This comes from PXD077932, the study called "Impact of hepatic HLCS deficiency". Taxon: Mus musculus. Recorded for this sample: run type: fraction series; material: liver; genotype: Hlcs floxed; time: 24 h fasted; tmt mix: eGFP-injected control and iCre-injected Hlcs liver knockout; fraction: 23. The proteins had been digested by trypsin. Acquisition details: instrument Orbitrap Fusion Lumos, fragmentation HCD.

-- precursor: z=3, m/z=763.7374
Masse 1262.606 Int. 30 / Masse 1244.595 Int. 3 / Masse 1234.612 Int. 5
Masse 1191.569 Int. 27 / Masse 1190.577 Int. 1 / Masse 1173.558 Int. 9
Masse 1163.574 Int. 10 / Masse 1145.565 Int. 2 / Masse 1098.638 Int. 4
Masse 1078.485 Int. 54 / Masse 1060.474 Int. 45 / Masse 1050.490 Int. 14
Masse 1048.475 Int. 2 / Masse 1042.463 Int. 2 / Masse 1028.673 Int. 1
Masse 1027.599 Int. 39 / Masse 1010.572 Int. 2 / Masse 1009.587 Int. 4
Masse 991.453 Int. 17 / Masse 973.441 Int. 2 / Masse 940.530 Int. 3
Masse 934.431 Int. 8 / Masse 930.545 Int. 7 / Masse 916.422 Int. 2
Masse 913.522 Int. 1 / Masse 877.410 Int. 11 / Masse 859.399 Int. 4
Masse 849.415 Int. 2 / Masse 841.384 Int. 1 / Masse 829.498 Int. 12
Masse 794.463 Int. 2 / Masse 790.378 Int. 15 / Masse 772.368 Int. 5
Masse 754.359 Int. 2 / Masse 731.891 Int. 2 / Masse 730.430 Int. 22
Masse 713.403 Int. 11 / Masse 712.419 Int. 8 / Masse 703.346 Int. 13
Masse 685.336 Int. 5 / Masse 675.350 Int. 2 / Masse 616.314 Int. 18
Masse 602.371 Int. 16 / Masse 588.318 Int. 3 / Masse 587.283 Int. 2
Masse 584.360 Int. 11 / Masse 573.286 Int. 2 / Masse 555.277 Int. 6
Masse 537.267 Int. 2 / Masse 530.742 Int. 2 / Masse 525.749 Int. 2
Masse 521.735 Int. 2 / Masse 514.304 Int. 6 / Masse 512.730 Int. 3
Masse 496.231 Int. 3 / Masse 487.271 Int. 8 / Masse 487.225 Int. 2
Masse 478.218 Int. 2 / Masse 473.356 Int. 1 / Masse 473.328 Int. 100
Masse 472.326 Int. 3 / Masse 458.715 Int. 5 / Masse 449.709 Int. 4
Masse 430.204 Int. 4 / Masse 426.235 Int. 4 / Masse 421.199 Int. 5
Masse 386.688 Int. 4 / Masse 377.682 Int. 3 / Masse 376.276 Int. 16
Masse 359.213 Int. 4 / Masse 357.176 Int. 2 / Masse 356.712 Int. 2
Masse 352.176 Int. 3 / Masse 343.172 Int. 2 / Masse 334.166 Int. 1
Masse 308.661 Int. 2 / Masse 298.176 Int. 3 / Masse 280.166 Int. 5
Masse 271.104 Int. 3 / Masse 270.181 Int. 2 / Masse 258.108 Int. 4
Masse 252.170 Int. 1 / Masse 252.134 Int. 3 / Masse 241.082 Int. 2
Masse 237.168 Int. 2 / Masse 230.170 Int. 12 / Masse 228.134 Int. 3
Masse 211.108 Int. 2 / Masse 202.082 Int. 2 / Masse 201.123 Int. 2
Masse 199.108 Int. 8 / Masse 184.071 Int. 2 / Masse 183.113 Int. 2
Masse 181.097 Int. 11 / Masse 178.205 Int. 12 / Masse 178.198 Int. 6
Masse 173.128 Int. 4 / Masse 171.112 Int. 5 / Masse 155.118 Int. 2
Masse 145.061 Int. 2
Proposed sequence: [+229.1629]-EQESSSGGSLAPTVQEPK[+229.1629]
Reliability: very strong, 99%
Other contenders: none found
Mods: a TMT 6/10/11-plex tag on the N-terminus and a TMT 6/10/11-plex tag on K18; Formula: C91[13C]8H163N23[15N]2O36; Precursor mass error: +0.1 ppm; Matched intensity: 86%; Backbone bonds with an ion: 17 of 17; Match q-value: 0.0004; Source protein: Protein disulfide-isomerase TMX3 (Tmx3, Q8BXZ1); Location: 431-448; Protein's organism: Mus musculus; Precursor neutral mass: 2288.190 Da; Residues whose order the peaks leave open: none
Interpreted peaks: 145.061 (internal-SG), 171.112 (internal-PT-CO), 173.128 (internal-SL-CO), 181.097 (internal-PT-H2O), 183.113 (internal-SL-H2O), 184.071 (internal-SGG-H2O), 199.108 (internal-PT), 201.123 (internal-SL), 202.082 (internal-SGG), 228.134 (internal-VQ), 230.170 (intact tag), 237.168 (y2 2+), 258.108 (internal-QE), 280.166 (internal-PTV-H2O), 298.176 (internal-PTV), 356.712 (y4-H2O 2+), 357.176 (internal-VQE), 359.213 (b1), 376.276 (y1), 426.235 (internal-PTVQ), 473.328 (y2), 487.271 (b2), 514.304 (y7 2+), 555.277 (internal-PTVQE), 584.360 (y3-H2O), 588.318 (a3), 602.371 (y3), 616.314 (b3), 675.350 (a4), 685.336 (b4-H2O), 703.346 (b4), 712.419 (y4-H2O), 713.403 (y4-NH3), 730.430 (y4), 772.368 (b5-H2O), 790.378 (b5), 829.498 (y5), 849.415 (a6), 859.399 (b6-H2O), 877.410 (b6), 913.522 (y6-NH3), 916.422 (b7-H2O), 930.545 (y6), 934.431 (b7), 973.441 (b8-H2O), 991.453 (b8), 1009.587 (y7-H2O), 1010.572 (y7-NH3), 1027.599 (y7), 1050.490 (a9), 1060.474 (b9-H2O), 1078.485 (b9), 1098.638 (y8), 1163.574 (a10), 1173.558 (b10-H2O), 1191.569 (b10), 1234.612 (a11), 1244.595 (b11-H2O), 1262.606 (b11)